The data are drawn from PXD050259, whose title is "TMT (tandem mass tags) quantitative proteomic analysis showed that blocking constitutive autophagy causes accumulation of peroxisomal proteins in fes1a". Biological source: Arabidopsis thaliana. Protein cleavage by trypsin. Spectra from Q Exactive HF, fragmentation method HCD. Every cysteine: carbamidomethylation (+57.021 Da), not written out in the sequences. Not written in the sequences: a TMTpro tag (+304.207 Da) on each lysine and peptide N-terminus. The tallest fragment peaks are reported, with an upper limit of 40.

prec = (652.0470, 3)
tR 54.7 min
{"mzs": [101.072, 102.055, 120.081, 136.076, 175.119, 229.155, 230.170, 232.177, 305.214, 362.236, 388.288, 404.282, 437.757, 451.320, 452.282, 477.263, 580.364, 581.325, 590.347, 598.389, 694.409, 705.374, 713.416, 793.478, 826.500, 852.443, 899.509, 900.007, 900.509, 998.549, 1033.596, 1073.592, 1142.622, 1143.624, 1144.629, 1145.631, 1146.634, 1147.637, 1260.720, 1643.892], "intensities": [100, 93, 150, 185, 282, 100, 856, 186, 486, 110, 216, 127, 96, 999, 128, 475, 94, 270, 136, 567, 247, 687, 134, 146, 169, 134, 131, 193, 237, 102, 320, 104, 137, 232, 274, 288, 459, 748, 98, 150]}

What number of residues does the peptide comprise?
Residues: 11.

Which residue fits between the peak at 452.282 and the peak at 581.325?
Measured gap 129.043 versus residue mass 129.043: a match to glutamate (E).

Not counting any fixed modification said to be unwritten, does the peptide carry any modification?
No reportable modification.

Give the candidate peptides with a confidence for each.
FEIVQPEEAKR (firm, 99%)

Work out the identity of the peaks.
175.119 y(1), 1033.596 y(6), 1260.720 y(8), 452.282 b(1), 581.325 b(2), 694.409 b(3), 793.478 b(4), 1147.637 b(7), 1144.629 y(7)-NH3, 101.072 imm(Q), 102.055 imm(E), 120.081 imm(F), 305.214 intact tag, 1145.631 y(7)-NH3 M+1

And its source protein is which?
Phosphoinositide phosphatase SAC7 (SAC7, Q9C5G5), residues 283 to 293; the same sequence is also encoded elsewhere (other genes: 1).

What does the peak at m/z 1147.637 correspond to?
m/z 1147.637 corresponds to b(7), i.e. the first 7 residues (FEIVQPE), charge 1+.

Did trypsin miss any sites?
1 left uncut: after K10.